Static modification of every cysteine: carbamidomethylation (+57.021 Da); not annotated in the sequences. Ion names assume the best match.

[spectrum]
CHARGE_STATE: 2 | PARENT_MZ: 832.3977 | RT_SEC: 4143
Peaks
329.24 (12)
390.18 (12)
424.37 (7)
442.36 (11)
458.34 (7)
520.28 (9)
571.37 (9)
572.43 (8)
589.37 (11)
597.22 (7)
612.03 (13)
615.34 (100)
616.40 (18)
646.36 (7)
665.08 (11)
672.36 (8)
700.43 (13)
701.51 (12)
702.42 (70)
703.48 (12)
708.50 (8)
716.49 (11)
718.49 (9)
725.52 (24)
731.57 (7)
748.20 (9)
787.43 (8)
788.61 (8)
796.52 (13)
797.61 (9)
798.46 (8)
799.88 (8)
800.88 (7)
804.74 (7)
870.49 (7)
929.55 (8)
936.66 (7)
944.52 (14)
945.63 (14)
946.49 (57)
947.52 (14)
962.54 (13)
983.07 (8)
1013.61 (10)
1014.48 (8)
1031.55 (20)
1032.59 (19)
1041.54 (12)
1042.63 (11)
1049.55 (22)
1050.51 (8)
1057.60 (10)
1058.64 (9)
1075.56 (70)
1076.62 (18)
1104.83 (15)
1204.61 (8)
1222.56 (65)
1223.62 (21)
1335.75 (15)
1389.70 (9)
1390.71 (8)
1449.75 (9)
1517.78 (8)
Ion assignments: 390.18 y3; 615.34 y5; 702.42 y6; 946.49 y8; 1075.56 y9; 1222.56 y10; 612.03 y10++; 1335.75 y11; 1449.75 y12; 725.52 y12++; 329.24 b3; 442.36 b4; 589.37 b5; 718.49 b6; 962.54 b8; 1049.55 b9; 1389.70 b12; 1517.78 b13; 597.22 y5-H2O; 1204.61 y10-H2O; 716.49 y12-H2O++; 424.37 b4-H2O; 571.37 b5-H2O; 700.43 b6-H2O; 944.52 b8-H2O; 1031.55 b9-H2O; 616.40 y5 iso1; 703.48 y6 iso1; 947.52 y8 iso1; 1050.51 b9 iso1; 1076.62 y9 iso1; 1223.62 y10 iso1; 1390.71 b12 iso1
Sequence: TINLFEDESPQDQK - 99%
Mods: none
Elemental formula: C71H110N18O28
Calculated monoisotopic mass: 1662.7737 Da
Precursor error: +4.3 ppm
Matched intensity: 71%
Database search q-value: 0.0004
Neutral mass: 1662.781 Da
Specificity: one end was not made by the enzyme

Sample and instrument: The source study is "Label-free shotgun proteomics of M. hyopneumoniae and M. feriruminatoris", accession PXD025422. Species in the dataset: Mesomycoplasma hyopneumoniae 232 and Mycoplasma feriruminatoris. Conditions of this sample: strain: 232; material: cells; medium: Hayflick medium without glucose with 0.5% sodium pyruvate; time: 48 h growth. Proteins were digested with trypsin. Tandem mass spectra were obtained on LTQ Orbitrap Velos by means of CID fragmentation. Fragment tolerance: 0.5 m/z.